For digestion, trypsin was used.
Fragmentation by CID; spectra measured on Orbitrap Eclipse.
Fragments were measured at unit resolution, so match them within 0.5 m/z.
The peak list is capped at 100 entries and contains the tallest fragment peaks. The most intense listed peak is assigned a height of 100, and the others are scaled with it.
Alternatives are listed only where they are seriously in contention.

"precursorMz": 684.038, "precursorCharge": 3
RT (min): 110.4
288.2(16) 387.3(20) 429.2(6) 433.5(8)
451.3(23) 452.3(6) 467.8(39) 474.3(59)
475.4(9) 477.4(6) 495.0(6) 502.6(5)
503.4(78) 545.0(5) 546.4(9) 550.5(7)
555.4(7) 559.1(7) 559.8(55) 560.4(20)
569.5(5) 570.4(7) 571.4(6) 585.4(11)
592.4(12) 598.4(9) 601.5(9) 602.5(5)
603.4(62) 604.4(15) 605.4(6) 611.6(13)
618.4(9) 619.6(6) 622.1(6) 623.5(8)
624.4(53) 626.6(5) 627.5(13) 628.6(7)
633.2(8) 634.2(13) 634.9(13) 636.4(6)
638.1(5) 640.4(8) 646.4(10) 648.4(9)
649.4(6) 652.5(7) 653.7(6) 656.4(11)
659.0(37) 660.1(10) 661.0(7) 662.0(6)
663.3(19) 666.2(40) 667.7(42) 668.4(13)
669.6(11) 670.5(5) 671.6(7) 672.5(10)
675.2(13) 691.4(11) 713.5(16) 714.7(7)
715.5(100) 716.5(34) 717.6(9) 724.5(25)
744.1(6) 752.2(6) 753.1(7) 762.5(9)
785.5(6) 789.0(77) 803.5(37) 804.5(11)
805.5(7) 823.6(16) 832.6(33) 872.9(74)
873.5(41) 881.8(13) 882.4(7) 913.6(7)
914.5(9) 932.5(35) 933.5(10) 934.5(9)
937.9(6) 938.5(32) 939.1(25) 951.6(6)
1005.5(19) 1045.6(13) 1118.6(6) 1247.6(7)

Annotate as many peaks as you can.
288.2 [y_2] | 387.3 [y_3] | 474.3 [y_4] | 603.4 [y_5] | 716.5 [y_6] | 803.5 [y_7] | 932.5 [y_8] | 1045.6 [y_9] | 623.5 [y_11^2] | 592.4 [b_3] | 691.4 [b_4] | 1005.5 [b_7] | 1118.6 [b_8] | 559.8 [b_8^2] | 1247.6 [b_9] | 624.4 [b_9^2] | 667.7 [b_10^2] | 724.5 [b_11^2] | 789.0 [b_12^2] | 832.6 [b_13^2] | 938.5 [b_15^2] | 585.4 [y_5-H2O] | 785.5 [y_7-H2O] | 914.5 [y_8-H2O] | 659.0 [b_10-H2O^2] | 715.5 [b_11-H2O^2] | 872.9 [b_14-H2O^2] | 503.4 [b_2-H2O or b_7^2] | 475.4 [y_4 13C] | 604.4 [y_5 13C] | 717.6 [y_6 13C] | 804.5 [y_7 13C] | 933.5 [y_8 13C]

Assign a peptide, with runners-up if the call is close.
1. (tmtpro)-TDAVNEALESLESVLR	high